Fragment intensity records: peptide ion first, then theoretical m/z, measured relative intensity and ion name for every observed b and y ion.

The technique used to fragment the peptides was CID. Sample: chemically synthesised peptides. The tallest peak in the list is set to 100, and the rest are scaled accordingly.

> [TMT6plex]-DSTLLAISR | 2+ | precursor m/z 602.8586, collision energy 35
Peak: 175.119 / 7 = y1
Peak: 262.151 / 6 = y2
Peak: 345.197 / 33 = b1
Peak: 375.235 / 6 = y3
Peak: 430.764 / 1 = y8²⁺
Peak: 432.229 / 10 = b2
Peak: 446.272 / 14 = y4
Peak: 533.277 / 13 = b3
Peak: 559.356 / 18 = y5
Peak: 646.361 / 47 = b4
Peak: 672.440 / 12 = y6
Peak: 759.445 / 54 = b5
Peak: 773.488 / 15 = y7
Peak: 830.482 / 100 = b6
Peak: 860.520 / 65 = y8
Peak: 943.566 / 39 = b7
Peak: 1030.598 / 27 = b8

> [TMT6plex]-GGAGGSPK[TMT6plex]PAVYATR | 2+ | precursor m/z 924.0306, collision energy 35
Peak: 276.167 / 1 = y2
Peak: 287.192 / 4 = b1
Peak: 344.213 / 11 = b2
Peak: 347.204 / 4 = y3
Peak: 415.250 / 18 = b3
Peak: 472.272 / 13 = b4
Peak: 510.267 / 24 = y4
Peak: 529.293 / 22 = b5
Peak: 535.822 / 15 = b8²⁺
Peak: 584.348 / 2 = b9²⁺
Peak: 609.336 / 11 = y5
Peak: 616.325 / 70 = b6
Peak: 619.867 / 21 = b10²⁺
Peak: 659.888 / 12 = y10²⁺
Peak: 669.401 / 42 = b11²⁺
Peak: 680.373 / 3 = y6
Peak: 688.398 / 8 = y11²⁺
Peak: 713.378 / 2 = b7
Peak: 716.909 / 21 = y12²⁺
Peak: 750.932 / 43 = b12²⁺
Peak: 752.428 / 6 = y13²⁺
Peak: 777.425 / 100 = y7
Peak: 780.938 / 21 = y14²⁺
Peak: 786.451 / 39 = b13²⁺
Peak: 836.975 / 36 = b14²⁺
Peak: 1070.636 / 62 = b8
Peak: 1134.683 / 6 = y8
Peak: 1167.689 / 2 = b9
Peak: 1231.736 / 78 = y9
Peak: 1238.726 / 14 = b10
Peak: 1318.768 / 16 = y10
Peak: 1337.794 / 26 = b11
Peak: 1375.790 / 14 = y11
Peak: 1432.811 / 29 = y12
Peak: 1500.858 / 11 = b12
Peak: 1503.848 / 9 = y13
Peak: 1560.870 / 12 = y14
Peak: 1571.895 / 7 = b13
Peak: 1672.942 / 30 = b14

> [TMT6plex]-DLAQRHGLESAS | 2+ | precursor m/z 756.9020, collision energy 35
Peak: 345.197 / 35 = b1
Peak: 393.162 / 1 = y4
Peak: 428.717 / 2 = y8²⁺
Peak: 458.281 / 10 = b2
Peak: 475.772 / 3 = b6²⁺
Peak: 492.746 / 2 = y9²⁺
Peak: 504.283 / 8 = b7²⁺
Peak: 506.246 / 3 = y5
Peak: 528.265 / 3 = y10²⁺
Peak: 529.318 / 14 = b3
Peak: 560.825 / 20 = b8²⁺
Peak: 563.267 / 7 = y6
Peak: 584.807 / 6 = y11²⁺
Peak: 625.346 / 76 = b9²⁺
Peak: 657.377 / 16 = b4
Peak: 668.862 / 48 = b10²⁺
Peak: 700.326 / 22 = y7
Peak: 704.381 / 100 = b11²⁺
Peak: 813.478 / 15 = b5
Peak: 856.427 / 8 = y8
Peak: 950.537 / 5 = b6
Peak: 984.486 / 4 = y9
Peak: 1007.558 / 2 = b7
Peak: 1055.523 / 12 = y10
Peak: 1120.642 / 2 = b8
Peak: 1168.607 / 25 = y11
Peak: 1249.685 / 2 = b9

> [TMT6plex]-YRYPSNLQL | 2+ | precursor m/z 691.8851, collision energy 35
Peak: 260.160 / 1 = y2
Peak: 393.234 / 1 = b1
Peak: 448.745 / 1 = b5²⁺
Peak: 505.766 / 15 = b6²⁺
Peak: 549.335 / 6 = b2
Peak: 562.309 / 15 = b7²⁺
Peak: 626.338 / 100 = b8²⁺
Peak: 671.372 / 3 = y6
Peak: 712.398 / 3 = b3
Peak: 834.436 / 3 = y7
Peak: 896.483 / 1 = b5
Peak: 990.537 / 2 = y8
Peak: 1010.526 / 5 = b6
Peak: 1123.610 / 10 = b7

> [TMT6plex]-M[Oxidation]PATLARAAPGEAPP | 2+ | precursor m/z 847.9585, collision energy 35
Peak: 284.160 / 2 = y3
Peak: 377.206 / 10 = b1
Peak: 413.203 / 2 = y4
Peak: 433.230 / 6 = y9²⁺
Peak: 470.225 / 1 = y5
Peak: 474.258 / 1 = b2
Peak: 493.786 / 2 = b7²⁺
Peak: 529.305 / 6 = b8²⁺
Peak: 545.295 / 12 = b3
Peak: 564.823 / 5 = b9²⁺
Peak: 567.277 / 14 = y6
Peak: 611.333 / 2 = y13²⁺
Peak: 613.350 / 4 = b10²⁺
Peak: 638.314 / 11 = y7
Peak: 641.861 / 1 = b11²⁺
Peak: 646.343 / 7 = b4
Peak: 706.382 / 43 = b12²⁺
Peak: 741.900 / 82 = b13²⁺
Peak: 759.427 / 100 = b5
Peak: 790.427 / 38 = b14²⁺
Peak: 830.464 / 93 = b6
Peak: 865.453 / 2 = y9
Peak: 936.490 / 4 = y10
Peak: 986.565 / 7 = b7
Peak: 1049.574 / 4 = y11
Peak: 1057.603 / 1 = b8
Peak: 1128.640 / 12 = b9
Peak: 1150.621 / 5 = y12
Peak: 1221.659 / 2 = y13
Peak: 1318.711 / 32 = y14
Peak: 1411.756 / 5 = b12
Peak: 1482.794 / 12 = b13

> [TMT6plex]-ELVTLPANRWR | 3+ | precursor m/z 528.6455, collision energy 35
Peak: 175.119 / 11 = y1
Peak: 316.175 / 4 = y4²⁺
Peak: 351.693 / 8 = y5²⁺
Peak: 359.213 / 17 = b1
Peak: 361.198 / 13 = y2
Peak: 400.220 / 56 = y6²⁺
Peak: 456.762 / 15 = y7²⁺
Peak: 472.297 / 31 = b2
Peak: 507.286 / 49 = y8²⁺
Peak: 517.299 / 3 = y3
Peak: 556.820 / 11 = y9²⁺
Peak: 571.365 / 36 = b3
Peak: 612.369 / 71 = b9²⁺
Peak: 613.362 / 63 = y10²⁺
Peak: 631.342 / 6 = y4
Peak: 672.413 / 100 = b4
Peak: 702.379 / 13 = y5
Peak: 705.409 / 48 = b10²⁺
Peak: 785.497 / 36 = b5
Peak: 799.432 / 33 = y6
Peak: 882.550 / 9 = b6
Peak: 912.516 / 1 = y7
Peak: 953.587 / 1 = b7
Peak: 1013.564 / 2 = y8
Peak: 1067.630 / 2 = b8

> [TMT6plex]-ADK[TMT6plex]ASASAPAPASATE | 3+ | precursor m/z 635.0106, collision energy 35
Peak: 249.108 / 6 = y2
Peak: 407.177 / 2 = y4
Peak: 416.234 / 1 = b2
Peak: 422.768 / 1 = b4²⁺
Peak: 466.284 / 1 = b5²⁺
Peak: 501.803 / 3 = b6²⁺
Peak: 545.319 / 4 = b7²⁺
Peak: 575.267 / 20 = y6
Peak: 580.837 / 41 = b8²⁺
Peak: 664.882 / 100 = b10²⁺
Peak: 713.409 / 1 = b11²⁺
Peak: 743.357 / 10 = y8
Peak: 744.399 / 4 = y14²⁺
Peak: 748.927 / 39 = b12²⁺
Peak: 773.492 / 4 = b3
Peak: 792.443 / 24 = b13²⁺
Peak: 814.394 / 2 = y9
Peak: 827.962 / 61 = b14²⁺
Peak: 878.486 / 5 = b15²⁺